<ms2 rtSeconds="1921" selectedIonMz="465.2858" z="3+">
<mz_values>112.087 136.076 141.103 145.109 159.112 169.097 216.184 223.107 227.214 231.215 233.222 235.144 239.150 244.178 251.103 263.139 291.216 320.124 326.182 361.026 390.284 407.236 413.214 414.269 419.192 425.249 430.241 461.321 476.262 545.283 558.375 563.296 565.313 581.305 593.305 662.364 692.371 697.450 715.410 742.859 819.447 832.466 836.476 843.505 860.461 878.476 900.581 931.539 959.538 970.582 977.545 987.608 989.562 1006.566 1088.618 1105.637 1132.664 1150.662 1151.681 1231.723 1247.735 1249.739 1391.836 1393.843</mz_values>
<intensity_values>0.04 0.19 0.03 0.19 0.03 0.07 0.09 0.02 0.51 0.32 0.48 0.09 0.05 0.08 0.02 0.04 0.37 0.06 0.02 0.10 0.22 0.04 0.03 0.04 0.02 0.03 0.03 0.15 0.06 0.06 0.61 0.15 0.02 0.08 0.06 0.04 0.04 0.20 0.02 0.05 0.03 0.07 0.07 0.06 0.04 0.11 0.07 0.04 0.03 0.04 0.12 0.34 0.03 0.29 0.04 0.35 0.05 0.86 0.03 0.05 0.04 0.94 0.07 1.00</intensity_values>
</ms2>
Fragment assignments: 291.216 is y_1, 390.284 is y_2, 461.321 is y_3, 558.375 is y_4, 900.581 is y_7, 987.608 is y_8, 1150.662 is y_9, 244.178 is b_1, 581.305 is b_4, 836.476 is b_6, 697.450 is y_5-NH3, 970.582 is y_8-NH3, 1132.664 is y_9-H2O, 476.262 is b_3-H2O, 563.296 is b_4-H2O, 662.364 is b_5-H2O, 819.447 is b_6-NH3, 216.184 is a_1, 1393.843 is p, 430.241 is internal SSVR, 112.087 is immonium R-NH3, 136.076 is immonium Y, 145.109 is cleaved tag
Leading candidate: [+144.1021]-VYSSVRPAVK[+144.1021], 0.99
Precursor error: +1.6 ppm
Intensity explained: 52%
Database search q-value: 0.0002
Observed mass: 1392.836 Da

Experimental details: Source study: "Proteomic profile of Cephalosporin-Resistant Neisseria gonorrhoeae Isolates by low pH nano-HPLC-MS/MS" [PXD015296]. The analysed material came from Neisseria gonorrhoeae. Sample details: material: cells; medium: GC agar; time: 20 h growth; extract: whole-cell lysate, tryptic peptides; itraq channels: reference strain ATCC 49226 (114) and three cephalosporin-resistant clinical isolates (115, 116, 117). Enzyme: trypsin. Which instrument? Q Exactive.